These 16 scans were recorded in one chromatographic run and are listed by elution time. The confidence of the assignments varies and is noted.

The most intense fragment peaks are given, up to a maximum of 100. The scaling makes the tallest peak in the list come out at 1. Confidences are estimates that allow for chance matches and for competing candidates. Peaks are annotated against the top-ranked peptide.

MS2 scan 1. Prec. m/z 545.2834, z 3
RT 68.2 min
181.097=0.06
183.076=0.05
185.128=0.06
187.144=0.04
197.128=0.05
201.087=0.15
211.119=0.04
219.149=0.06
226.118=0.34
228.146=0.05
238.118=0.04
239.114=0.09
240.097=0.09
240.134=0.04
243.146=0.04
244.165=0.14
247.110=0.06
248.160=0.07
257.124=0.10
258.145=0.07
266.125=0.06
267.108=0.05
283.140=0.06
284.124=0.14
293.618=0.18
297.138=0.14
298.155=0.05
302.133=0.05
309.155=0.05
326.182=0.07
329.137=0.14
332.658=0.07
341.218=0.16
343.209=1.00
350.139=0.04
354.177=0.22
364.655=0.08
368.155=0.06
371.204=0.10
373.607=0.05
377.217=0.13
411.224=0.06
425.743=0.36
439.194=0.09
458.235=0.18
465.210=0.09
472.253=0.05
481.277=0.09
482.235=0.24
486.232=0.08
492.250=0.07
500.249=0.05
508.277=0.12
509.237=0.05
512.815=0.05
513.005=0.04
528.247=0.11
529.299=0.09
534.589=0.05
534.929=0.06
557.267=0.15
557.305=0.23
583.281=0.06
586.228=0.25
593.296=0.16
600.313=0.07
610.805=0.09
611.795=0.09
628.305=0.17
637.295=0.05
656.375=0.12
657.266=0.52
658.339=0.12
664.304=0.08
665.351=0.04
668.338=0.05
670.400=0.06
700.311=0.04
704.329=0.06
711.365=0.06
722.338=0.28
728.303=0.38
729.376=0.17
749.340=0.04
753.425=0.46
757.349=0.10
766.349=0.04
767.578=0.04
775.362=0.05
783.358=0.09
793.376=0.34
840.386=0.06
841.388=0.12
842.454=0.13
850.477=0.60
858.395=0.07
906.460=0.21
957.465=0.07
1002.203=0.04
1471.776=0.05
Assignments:
343.209,y3 +PAR
458.235,y4 +D
557.305,y5 +V
656.375,y6 +V
753.425,y7 +P
377.217,y7^2
850.477,y8 +P
425.743,y8^2
201.087,b2 +EA
302.133,b3 +T
783.358,b7
228.146,y2-H2O
326.182,y3-NH3
183.076,b2-H2O
284.124,b3-H2O
509.237,b5-H2O
637.295,b6-H2O
354.177,internal PQQ
411.224,internal PVVD
482.235,internal PQQQ
508.277,internal PPVVD
Best match: EATPQQQPPVVDPAR with an M+1 precursor (99%)

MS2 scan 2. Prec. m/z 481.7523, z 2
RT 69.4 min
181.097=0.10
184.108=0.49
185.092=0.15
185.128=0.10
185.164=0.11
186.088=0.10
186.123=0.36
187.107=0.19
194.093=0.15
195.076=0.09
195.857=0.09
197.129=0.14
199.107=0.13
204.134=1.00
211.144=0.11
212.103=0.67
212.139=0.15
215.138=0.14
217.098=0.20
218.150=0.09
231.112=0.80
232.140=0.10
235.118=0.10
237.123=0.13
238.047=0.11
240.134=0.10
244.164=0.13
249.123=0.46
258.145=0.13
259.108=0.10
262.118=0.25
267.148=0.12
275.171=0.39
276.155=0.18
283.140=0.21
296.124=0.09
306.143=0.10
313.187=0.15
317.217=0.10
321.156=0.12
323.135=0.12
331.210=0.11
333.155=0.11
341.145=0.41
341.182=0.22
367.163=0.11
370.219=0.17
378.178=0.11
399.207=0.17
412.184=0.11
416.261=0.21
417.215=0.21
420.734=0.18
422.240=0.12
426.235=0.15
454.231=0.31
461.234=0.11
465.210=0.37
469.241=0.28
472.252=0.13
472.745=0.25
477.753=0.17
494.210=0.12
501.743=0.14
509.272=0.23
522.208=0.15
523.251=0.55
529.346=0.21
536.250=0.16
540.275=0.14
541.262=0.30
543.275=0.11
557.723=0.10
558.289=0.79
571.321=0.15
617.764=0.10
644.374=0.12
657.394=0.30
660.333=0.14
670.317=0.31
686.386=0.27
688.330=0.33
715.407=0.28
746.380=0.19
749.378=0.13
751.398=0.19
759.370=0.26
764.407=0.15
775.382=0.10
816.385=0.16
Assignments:
204.134,y2 +GK
275.171,y3 +A
422.240,y4 +F
509.272,y5 +S
751.398,y7 +EL
212.103,b2 +QT(-h2o)
341.145,b3 +E
454.231,b4 +L
541.262,b5 +S
688.330,b6 +F
759.370,b7 +A
816.385,b8 +G
186.123,y2-H2O
187.107,y2-NH3
258.145,y3-NH3
194.093,b2-H2O
195.076,b2-NH3
323.135,b3-H2O
523.251,b5-H2O
670.317,b6-H2O
184.108,a2
426.235,a4
660.333,a6
472.745,precursor-H2O^2
306.143,internal SFA
Best match: QT(-h2o)ELSFAGK (90%)

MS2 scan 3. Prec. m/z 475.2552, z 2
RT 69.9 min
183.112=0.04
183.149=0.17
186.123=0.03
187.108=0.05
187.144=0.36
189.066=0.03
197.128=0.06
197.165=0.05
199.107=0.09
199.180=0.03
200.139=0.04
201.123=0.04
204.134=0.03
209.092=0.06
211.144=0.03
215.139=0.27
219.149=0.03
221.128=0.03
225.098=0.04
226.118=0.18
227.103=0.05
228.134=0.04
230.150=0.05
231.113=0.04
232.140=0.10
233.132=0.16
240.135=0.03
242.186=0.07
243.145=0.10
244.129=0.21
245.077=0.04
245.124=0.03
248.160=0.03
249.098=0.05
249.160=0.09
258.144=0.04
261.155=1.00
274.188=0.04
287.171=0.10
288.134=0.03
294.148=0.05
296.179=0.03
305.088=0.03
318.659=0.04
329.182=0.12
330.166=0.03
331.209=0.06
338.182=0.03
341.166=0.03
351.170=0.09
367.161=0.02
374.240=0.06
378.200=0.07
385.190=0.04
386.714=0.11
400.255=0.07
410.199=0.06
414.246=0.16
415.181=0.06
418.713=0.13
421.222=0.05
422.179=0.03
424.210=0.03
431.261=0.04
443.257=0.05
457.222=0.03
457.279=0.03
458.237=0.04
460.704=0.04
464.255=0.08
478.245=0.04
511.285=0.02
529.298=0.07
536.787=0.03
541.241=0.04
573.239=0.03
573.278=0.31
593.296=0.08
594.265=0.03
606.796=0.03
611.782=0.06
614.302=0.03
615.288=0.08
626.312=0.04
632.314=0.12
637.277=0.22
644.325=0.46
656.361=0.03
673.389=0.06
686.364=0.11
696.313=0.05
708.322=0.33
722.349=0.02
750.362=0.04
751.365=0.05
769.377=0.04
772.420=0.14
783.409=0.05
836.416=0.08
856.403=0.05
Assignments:
294.148,y2 +M(ox)K
351.170,y3 +G
464.255,y4 +L
593.296,y5 +E
708.322,y6 +D
836.416,y7 +K
418.713,y7^2
242.186,b2 +LK
656.361,b6
230.150,y2-CH4SO
287.171,y3-CH4SO
400.255,y4-CH4SO
529.298,y5-CH4SO
644.325,y6-CH4SO
772.420,y7-CH4SO
386.714,y7-CH4SO^2
410.199,y7-NH3^2
443.257,precursor-CH4SO^2
Best match: LKDELGM(ox)K (85%)

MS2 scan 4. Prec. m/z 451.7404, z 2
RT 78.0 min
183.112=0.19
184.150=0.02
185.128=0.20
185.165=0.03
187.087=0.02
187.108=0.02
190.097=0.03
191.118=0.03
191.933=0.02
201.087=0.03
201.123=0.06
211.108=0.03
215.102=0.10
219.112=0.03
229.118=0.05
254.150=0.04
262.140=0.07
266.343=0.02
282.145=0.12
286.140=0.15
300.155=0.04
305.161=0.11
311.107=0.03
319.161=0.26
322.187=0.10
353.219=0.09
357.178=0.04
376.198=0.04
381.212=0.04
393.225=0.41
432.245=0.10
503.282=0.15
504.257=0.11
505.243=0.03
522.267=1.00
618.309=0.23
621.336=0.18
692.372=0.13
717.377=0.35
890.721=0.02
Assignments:
322.187,y2 +FR
393.225,y3 +A
522.267,y4 +E
621.336,y5 +V
692.372,y6 +A
211.108,b2 +(pyro)-EV
282.145,b3 +A
381.212,b4 +V
305.161,y2-NH3
376.198,y3-NH3
504.257,y4-H2O
505.243,y4-NH3
183.112,a2
254.150,a3
353.219,a4
191.118,internal AF-CO
201.087,internal EA
201.123,internal VE-CO
219.112,internal AF
229.118,internal VE
300.155,internal AVE
Best match: (pyro)-EVAVEAFR (75%)

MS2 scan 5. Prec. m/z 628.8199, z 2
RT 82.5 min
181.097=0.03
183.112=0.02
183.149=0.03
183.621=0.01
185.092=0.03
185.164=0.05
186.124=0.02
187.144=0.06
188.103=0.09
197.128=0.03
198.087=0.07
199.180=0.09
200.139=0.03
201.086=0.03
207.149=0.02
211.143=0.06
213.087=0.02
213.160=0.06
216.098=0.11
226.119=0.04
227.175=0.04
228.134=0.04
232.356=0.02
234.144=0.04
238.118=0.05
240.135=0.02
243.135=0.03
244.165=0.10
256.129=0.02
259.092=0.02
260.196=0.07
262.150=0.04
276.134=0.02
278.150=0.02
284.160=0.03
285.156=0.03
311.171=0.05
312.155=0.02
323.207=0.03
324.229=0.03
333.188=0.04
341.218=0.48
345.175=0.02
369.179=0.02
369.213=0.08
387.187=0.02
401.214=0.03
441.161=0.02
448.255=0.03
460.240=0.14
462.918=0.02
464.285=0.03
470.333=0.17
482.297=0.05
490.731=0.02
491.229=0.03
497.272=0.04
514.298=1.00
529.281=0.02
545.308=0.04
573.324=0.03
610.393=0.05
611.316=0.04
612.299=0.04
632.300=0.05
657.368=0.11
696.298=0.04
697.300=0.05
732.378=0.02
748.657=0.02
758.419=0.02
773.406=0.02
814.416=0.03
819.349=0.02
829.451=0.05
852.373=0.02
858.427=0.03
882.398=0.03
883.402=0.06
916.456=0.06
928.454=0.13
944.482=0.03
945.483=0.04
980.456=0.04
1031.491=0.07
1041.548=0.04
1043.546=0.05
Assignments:
244.165,y2 +PK
341.218,y3 +P
529.281,y5 +GM
814.416,y8 +GLN(deam)
928.454,y9 +N
1041.548,y10 +I
216.098,b2 +NT
323.207,y3-H2O
198.087,b2-H2O
311.171,b3-H2O
312.155,b3-NH3
188.103,a2
285.156,internal ING
Best match: NTINGLN(deam)GMPPK (90%); NTIN(deam)GLNGMPPK (10%)
Positional isomers that this scan does not fully resolve.

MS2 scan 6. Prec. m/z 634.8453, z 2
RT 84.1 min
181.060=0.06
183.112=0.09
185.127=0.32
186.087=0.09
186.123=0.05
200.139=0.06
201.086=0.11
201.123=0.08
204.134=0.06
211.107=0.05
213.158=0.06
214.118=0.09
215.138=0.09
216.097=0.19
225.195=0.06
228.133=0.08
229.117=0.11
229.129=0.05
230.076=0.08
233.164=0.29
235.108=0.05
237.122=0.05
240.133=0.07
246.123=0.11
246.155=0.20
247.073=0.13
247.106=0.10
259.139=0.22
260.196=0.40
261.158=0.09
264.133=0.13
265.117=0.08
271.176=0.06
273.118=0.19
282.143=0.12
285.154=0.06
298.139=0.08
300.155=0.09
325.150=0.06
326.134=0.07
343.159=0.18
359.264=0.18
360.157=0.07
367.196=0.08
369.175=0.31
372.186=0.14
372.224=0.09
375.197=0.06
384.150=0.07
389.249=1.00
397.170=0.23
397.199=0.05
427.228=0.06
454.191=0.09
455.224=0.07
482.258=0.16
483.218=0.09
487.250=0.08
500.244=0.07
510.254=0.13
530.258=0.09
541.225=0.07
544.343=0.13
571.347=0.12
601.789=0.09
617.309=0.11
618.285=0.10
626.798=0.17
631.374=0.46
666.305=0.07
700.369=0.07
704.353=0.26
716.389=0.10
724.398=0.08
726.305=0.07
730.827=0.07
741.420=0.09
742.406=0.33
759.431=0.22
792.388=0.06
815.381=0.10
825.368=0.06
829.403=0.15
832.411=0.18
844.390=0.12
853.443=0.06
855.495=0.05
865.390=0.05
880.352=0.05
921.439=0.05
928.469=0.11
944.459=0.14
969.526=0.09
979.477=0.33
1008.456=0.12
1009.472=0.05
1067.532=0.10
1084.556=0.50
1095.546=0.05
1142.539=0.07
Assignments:
260.196,y2 +LK
359.264,y3 +V
544.343,y5 +GQ
631.374,y6 +S
759.431,y7 +Q
969.526,y9 +N(-nh3)L
1084.556,y10 +D
185.127,b2 +AI
300.155,b3 +D
397.170,b4 +N(-nh3)
510.254,b5 +L
741.420,y7-H2O
742.406,y7-NH3
855.495,y8-NH3
1067.532,y10-NH3
282.143,b3-H2O
369.175,a4
482.258,a5
273.118,internal QSG
285.154,internal GQV
326.134,internal IDN(-nh3)
372.186,internal SGQV
454.191,internal DN(-nh3)LQ
Best match: AIDN(-nh3)LQSGQVLK (75%)

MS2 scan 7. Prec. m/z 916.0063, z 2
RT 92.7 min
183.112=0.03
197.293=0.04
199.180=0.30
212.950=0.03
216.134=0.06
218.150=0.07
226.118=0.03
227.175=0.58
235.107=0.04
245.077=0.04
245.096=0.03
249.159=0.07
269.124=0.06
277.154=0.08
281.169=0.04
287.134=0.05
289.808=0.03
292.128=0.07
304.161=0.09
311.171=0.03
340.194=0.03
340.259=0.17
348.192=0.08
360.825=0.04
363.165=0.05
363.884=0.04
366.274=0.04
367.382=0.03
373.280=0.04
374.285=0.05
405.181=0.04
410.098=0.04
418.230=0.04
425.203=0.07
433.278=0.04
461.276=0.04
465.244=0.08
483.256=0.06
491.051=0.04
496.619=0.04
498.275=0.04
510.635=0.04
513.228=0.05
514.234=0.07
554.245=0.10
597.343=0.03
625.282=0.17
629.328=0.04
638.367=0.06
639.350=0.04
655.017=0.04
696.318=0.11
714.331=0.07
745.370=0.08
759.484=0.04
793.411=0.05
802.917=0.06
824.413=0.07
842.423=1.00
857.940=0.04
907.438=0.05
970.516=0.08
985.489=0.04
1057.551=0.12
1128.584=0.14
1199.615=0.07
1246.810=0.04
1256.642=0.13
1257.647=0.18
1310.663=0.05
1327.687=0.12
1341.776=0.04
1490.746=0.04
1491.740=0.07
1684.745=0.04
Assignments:
218.150,y2 +AK
418.230,y4 +EA
745.370,y7 +PTE
842.423,y8 +P
970.516,y9 +K
1057.551,y10 +S
1128.584,y11 +A
1199.615,y12 +A
1256.642,y13 +G
1327.687,y14 +A
1490.746,y15 +Y
227.175,b2 +LL
340.259,b3 +I
824.413,y8-H2O
1310.663,y14-NH3
793.411,y16-H2O^2
199.180,a2
216.134,internal SK
235.107,internal YA
249.159,internal IY-CO
277.154,internal IY
287.134,internal GAAS
292.128,internal YAG
348.192,internal IYA
363.165,internal YAGA
425.203,internal PPTE
461.276,internal LIYA
554.245,internal PPTEE
625.282,internal PPTEEA
1257.647,y13 iso1
1491.740,y15 iso1
Best match: LLIYAGAASKPPTEEAAK with an M+1 precursor (99%)

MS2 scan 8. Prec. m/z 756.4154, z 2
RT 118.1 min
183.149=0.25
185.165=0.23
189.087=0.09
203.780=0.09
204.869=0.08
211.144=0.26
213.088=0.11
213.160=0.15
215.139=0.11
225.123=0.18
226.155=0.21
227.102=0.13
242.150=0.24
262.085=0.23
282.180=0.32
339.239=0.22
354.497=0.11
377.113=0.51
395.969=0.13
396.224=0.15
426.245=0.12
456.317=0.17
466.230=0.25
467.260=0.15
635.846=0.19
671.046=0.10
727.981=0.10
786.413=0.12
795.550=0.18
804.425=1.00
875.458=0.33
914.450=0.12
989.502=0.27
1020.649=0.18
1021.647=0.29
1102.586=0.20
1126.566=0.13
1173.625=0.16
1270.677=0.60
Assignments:
466.230,y3 +TW(diox)K
804.425,y7
875.458,y8 +A
989.502,y9 +N
1102.586,y10 +L
1173.625,y11 +A
1270.677,y12 +P
635.846,y12^2
242.150,b2 +IQ
786.413,y7-H2O
225.123,b2-NH3
215.139,internal LT
282.180,internal PAL
396.224,internal PALN
467.260,internal PALNA
Best match: IQPALNAPAGLTW(diox)K (85%)

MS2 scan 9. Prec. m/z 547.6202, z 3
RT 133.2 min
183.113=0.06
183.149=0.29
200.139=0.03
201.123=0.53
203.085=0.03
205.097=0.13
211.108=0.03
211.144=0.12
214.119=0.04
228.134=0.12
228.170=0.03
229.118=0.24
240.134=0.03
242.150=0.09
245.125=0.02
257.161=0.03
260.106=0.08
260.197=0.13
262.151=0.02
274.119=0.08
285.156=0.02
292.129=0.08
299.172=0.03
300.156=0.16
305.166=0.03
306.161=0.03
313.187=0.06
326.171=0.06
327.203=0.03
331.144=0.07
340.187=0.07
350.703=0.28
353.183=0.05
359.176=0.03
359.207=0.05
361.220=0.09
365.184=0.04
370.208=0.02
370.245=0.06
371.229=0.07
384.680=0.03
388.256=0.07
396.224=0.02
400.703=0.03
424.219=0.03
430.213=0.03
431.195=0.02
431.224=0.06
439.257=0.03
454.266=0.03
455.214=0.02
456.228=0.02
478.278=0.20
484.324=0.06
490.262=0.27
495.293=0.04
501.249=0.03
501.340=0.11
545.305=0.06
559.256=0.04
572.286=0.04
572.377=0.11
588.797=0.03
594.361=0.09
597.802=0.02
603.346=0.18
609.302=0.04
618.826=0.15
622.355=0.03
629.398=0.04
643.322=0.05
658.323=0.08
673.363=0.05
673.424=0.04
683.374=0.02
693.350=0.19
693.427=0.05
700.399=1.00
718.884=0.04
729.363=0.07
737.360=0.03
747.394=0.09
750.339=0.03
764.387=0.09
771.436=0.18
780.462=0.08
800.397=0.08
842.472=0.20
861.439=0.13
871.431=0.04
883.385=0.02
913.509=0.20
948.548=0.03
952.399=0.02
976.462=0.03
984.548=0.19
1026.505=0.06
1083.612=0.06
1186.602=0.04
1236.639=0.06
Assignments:
260.197,y2 +IK
388.256,y3 +Q
501.340,y4 +I
572.377,y5 +A
673.424,y6 +T
1026.505,y9 +ED(na)S
1236.639,y11 +PI
618.826,y11^2
718.884,y13^2 +SL
747.394,y14^2 +G
205.097,b2 +FG
292.129,b3 +S
370.245,y3-H2O
371.229,y3-NH3
274.119,b3-H2O
Best match: FGSLPIEDSTAIQIK + a sodium ion in place of a proton (+21.982 Da) (site open) (40%)

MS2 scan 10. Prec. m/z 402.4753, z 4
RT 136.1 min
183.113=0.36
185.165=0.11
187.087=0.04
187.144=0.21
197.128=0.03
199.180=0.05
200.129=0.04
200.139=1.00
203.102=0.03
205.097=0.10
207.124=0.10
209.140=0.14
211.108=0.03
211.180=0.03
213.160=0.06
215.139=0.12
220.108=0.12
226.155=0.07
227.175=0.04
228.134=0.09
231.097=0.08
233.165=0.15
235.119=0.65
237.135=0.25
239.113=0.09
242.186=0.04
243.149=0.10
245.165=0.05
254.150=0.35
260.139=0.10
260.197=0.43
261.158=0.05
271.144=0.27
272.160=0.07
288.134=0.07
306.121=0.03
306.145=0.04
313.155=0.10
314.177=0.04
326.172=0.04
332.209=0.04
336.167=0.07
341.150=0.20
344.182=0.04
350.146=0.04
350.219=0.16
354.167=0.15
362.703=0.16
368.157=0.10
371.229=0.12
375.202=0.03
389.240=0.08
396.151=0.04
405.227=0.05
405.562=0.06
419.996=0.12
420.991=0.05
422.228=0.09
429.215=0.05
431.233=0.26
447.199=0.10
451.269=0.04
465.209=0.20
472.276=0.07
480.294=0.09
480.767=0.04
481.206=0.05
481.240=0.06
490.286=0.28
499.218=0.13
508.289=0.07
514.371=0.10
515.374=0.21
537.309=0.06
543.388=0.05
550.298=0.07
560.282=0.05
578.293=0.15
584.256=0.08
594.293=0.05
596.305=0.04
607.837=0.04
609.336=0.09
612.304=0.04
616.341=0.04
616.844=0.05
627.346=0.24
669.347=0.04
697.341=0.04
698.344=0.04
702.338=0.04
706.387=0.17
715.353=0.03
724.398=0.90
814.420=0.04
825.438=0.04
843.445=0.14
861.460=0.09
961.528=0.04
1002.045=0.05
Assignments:
260.197,y2 +LK
389.240,y3 +E
490.286,y4 +T
627.346,y5 +H
314.177,y5^2
724.398,y6 +P
362.703,y6^2
861.460,y7 +H
431.233,y7^2
480.767,y8^2 +V
537.309,y9^2 +L
616.341,y11^2 +GT
228.134,b2 +NL
375.202,b3 +F
242.186,y2-H2O
371.229,y3-H2O
472.276,y4-H2O
237.135,y4-NH3^2
706.387,y6-H2O
843.445,y7-H2O
422.228,y7-H2O^2
211.108,b2-NH3
961.528,b9-H2O
200.139,a2
185.165,internal LV-CO
187.144,internal TL-CO
197.128,internal TL-H2O
203.102,internal TE-CO
205.097,internal FG
207.124,internal HP-CO
213.160,internal LV
215.139,internal TL
231.097,internal TE
233.165,internal LF-CO
235.119,internal HP
239.113,internal HT
254.150,internal GTL-H2O
261.158,internal LF
272.160,internal GTL
288.134,internal FGT-H2O
306.145,internal FGT
326.172,internal TEL-H2O
336.167,internal PHT
344.182,internal TEL
350.146,internal HTE-H2O
350.219,internal LVH
368.157,internal HTE
451.269,internal TLVH
465.209,internal PHTE
481.240,internal HTEL
578.293,internal PHTEL
616.844,y11^2 iso1
Best match: NLFGTLVHPHTELK with an M+1 precursor (99%)

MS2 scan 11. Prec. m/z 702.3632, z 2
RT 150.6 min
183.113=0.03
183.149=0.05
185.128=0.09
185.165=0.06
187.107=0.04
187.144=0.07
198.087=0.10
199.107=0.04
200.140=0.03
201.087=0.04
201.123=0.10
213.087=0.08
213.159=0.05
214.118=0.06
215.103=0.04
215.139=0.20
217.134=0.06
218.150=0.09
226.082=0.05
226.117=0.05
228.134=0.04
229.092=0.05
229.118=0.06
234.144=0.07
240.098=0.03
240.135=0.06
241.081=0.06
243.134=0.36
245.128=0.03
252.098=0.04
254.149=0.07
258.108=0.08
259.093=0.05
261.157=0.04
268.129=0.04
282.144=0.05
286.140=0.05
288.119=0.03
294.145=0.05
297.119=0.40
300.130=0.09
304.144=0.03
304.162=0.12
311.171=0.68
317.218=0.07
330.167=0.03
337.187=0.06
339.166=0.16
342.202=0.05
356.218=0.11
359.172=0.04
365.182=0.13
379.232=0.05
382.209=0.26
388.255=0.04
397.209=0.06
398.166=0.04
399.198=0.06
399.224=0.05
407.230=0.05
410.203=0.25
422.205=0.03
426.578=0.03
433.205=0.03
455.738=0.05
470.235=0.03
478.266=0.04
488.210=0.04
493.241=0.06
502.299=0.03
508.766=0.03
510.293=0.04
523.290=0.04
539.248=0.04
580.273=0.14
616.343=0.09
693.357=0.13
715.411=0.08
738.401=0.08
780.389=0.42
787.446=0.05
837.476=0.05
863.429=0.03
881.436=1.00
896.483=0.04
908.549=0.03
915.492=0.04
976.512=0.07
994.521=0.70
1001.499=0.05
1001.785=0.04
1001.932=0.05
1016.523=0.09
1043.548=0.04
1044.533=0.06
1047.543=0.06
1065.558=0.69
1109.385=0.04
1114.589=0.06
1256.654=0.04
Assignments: nothing assigned
Best match: not identified

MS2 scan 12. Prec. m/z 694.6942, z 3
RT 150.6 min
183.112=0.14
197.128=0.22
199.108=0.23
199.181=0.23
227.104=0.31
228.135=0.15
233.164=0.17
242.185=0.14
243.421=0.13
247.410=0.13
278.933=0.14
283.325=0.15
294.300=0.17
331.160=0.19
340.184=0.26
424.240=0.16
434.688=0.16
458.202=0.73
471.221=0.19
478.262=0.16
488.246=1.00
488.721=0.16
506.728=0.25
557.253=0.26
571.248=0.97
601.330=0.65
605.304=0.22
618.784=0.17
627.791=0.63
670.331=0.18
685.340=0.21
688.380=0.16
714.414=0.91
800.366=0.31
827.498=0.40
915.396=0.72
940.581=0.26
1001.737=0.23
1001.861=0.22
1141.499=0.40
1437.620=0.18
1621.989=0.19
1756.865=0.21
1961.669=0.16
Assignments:
488.246,y4
601.330,y5 +L
714.414,y6 +L
827.498,y7 +L
940.581,y8 +L
685.340,b5
800.366,b6 +D
915.396,b7 +D
458.202,b7^2
506.728,b8^2 +P
1141.499,b9 +E
571.248,b9^2
627.791,b10^2 +L
471.221,y4-NH3
618.784,b10-H2O^2
199.108,internal PT
227.104,internal PE
340.184,internal PEL
Best match: DRYHLDDPELLLLPTDR with an M+1 precursor (99%)

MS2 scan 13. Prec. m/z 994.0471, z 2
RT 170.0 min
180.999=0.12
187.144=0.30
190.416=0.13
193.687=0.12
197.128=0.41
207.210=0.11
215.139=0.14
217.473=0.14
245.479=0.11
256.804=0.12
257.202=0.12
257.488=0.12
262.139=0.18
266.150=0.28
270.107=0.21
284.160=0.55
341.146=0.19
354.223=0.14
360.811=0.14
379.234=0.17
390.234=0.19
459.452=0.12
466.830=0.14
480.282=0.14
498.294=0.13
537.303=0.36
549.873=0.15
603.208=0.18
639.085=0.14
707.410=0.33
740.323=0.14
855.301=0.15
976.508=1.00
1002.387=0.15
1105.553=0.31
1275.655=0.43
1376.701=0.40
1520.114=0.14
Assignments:
262.139,y2 +DK
390.234,y3 +K
537.303,y4 +F
707.410,y6 +AV
976.508,y9 +PGD
1105.553,y10 +E
1275.655,y12 +GL
1376.701,y13 +T
215.139,b2 +TL
498.294,b5 +PVS
197.128,b2-H2O
480.282,b5-H2O
187.144,a2
266.150,internal PVS-H2O
270.107,internal PGD
284.160,internal PVS
341.146,internal PGDA
Best match: TLPVSLTGLEPGDAVFKDK (90%)

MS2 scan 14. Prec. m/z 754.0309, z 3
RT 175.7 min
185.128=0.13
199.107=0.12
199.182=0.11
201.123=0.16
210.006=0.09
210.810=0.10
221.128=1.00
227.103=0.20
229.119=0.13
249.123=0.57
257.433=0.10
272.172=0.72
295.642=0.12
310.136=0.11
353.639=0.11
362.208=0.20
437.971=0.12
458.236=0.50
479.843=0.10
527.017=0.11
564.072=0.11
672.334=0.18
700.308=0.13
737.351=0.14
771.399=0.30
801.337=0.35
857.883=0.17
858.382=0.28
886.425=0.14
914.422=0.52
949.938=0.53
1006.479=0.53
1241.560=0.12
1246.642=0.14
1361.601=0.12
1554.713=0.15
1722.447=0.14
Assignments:
272.172,y2 +PR
458.236,y4 +GE
672.334,y6 +VD
771.399,y7 +V
886.425,y8 +D
700.308,y12^2
801.337,y14^2 +SD
857.883,y15^2 +L
914.422,y16^2 +L
949.938,y17^2 +A
1006.479,y18^2 +L
249.123,b2 +TF
362.208,b3 +L
221.128,a2
185.128,internal LA
199.107,internal EP-CO
201.123,internal LS
227.103,internal EP
858.382,y15^2 iso1
Best match: TFLALLSDAYQEDVVDGEPR and a sodium ion in place of a proton (+21.982 Da), position not fixed by the fragments (90%)

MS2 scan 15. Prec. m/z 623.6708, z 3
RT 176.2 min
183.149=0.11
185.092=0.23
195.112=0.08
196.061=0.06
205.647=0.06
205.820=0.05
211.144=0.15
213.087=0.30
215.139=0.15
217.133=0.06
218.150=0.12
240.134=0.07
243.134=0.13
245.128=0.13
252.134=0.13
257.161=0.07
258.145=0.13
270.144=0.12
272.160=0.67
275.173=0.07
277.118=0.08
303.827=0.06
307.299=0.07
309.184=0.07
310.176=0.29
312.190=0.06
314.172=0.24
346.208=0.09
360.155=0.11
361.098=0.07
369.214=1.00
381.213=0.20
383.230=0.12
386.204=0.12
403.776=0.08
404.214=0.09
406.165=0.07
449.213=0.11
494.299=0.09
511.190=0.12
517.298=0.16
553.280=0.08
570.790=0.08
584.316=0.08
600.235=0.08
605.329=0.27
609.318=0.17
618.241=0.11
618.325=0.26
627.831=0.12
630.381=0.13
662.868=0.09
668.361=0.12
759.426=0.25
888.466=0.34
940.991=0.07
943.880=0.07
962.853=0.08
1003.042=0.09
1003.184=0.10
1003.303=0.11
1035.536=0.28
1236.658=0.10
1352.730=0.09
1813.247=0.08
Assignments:
272.160,y3 +PGV
369.214,y4 +P
211.144,b2 +LP
312.190,b3 +T
383.230,b4 +A
1352.730,b13
618.325,b12-H2O^2
183.149,a2
252.134,internal PPG
270.144,internal PTA
Best match: LPTALGIDHFTSVFPPGV with an M+1 precursor (90%)

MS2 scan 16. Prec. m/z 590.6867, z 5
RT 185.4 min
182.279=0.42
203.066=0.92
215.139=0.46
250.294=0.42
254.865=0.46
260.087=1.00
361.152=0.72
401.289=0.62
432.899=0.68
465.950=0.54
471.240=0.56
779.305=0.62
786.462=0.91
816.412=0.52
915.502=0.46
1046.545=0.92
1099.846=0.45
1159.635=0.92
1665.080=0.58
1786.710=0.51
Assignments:
401.289,y3 +IIR
786.462,y6 +FTH
915.502,y7 +E
1046.545,y8 +M
1159.635,y9 +L
432.899,y10^3 +H
471.240,y11^3 +D
203.066,b2 +SD
260.087,b3 +G
Best match: SDGFPTYHFASVIDDHLMEFTHIIR with an M+1 precursor (90%)

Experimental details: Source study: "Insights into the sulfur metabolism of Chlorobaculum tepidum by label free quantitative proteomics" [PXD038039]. Origin (species): Chlorobaculum tepidum TLS. Recorded for this sample: material: whole cell lysate; time: 40 hours post incubation. Proteolysis: trypsin. Spectra were acquired by HCD fragmentation.